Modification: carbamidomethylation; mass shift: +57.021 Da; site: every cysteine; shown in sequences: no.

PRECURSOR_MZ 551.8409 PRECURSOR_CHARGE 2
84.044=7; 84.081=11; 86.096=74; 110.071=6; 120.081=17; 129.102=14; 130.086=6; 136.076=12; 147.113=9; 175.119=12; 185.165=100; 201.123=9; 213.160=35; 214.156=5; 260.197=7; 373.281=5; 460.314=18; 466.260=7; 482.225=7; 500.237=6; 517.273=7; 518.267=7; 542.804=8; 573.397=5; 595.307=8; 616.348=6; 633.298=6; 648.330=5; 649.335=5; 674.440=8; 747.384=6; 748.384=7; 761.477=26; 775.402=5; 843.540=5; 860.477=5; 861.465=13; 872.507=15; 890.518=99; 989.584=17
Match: LVESTISLLK
Confidence: 99%
Lower-ranked matches: none close
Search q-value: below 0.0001; Taxon: Toxoplasma gondii; Observed mass: 1101.667 Da; Residues whose order the peaks leave open: none
Matched peaks: {"147.113": "y(1)", "260.197": "y(2)", "373.281": "y(3)", "460.314": "y(4)", "573.397": "y(5)", "674.440": "y(6)", "761.477": "y(7)", "890.518": "y(8)", "989.584": "y(9)", "213.160": "b(2)", "129.102": "y(1)-H2O", "130.086": "y(1)-NH3", "872.507": "y(8)-H2O", "185.165": "a(2)", "201.123": "IS internal", "84.044": "immonium E-H2O", "84.081": "immonium K-NH3", "86.096": "immonium L/I"}

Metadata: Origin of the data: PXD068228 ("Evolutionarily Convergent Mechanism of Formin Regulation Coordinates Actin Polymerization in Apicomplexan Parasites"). The sample originates from Toxoplasma gondii ME49. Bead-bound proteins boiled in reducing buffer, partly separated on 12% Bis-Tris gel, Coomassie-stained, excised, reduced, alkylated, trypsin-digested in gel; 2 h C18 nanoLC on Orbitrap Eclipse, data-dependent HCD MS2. Sample conditions: strain: ME49; extract: in-gel tryptic digest. For digestion, trypsin was used. Acquired on Orbitrap Eclipse.